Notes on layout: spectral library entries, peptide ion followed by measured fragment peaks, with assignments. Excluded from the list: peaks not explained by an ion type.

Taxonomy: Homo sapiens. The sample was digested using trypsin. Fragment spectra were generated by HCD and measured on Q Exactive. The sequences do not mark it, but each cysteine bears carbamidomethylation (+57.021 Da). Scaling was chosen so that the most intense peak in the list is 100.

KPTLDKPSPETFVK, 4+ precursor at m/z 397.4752
mz 102.055 intens 19 = imm(E),
mz 120.081 intens 100 = imm(F),
mz 129.102 intens 65 = y1-H2O,
mz 130.086 intens 27 = y1-NH3,
mz 147.113 intens 43 = y1,
mz 197.128 intens 7 = y3^2+,
mz 209.128 intens 7 = b2-NH3,
mz 226.154 intens 22 = b2,
mz 228.171 intens 4 = y2-H2O,
mz 246.181 intens 23 = y2,
mz 327.201 intens 6 = b3,
mz 351.692 intens 4 = y6-H2O^2+,
mz 393.249 intens 12 = y3,
mz 425.245 intens 14 = b8-H2O^2+,
mz 427.217 intens 5 = int PTLD,
mz 434.249 intens 15 = b8^2+,
mz 494.296 intens 15 = y4,
mz 538.288 intens 4 = b5-NH3,
mz 555.313 intens 8 = b5,
mz 605.329 intens 8 = y5-H2O,
mz 702.381 intens 5 = y6-H2O
Confidence in the match: 0.99

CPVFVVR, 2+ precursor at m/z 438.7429
mz 120.081 intens 62 = imm(F),
mz 133.043 intens 54 = a1,
mz 158.093 intens 10 = y1-NH3,
mz 169.134 intens 49 = int PV-CO,
mz 175.119 intens 59 = y1,
mz 197.129 intens 25 = int PV,
mz 219.150 intens 9 = int VF-CO,
mz 230.096 intens 12 = a2,
mz 240.080 intens 12 = b2-H2O,
mz 247.145 intens 16 = int VF,
mz 257.162 intens 14 = y2-NH3,
mz 258.091 intens 7 = b2,
mz 274.187 intens 17 = y2,
mz 357.159 intens 21 = b3,
mz 358.727 intens 22 = y6^2+,
mz 373.256 intens 27 = y3,
mz 429.737 intens 26 = p-H2O^2+,
mz 520.325 intens 100 = y4,
mz 619.394 intens 68 = y5,
mz 716.447 intens 32 = y6
Confidence in the match: 0.99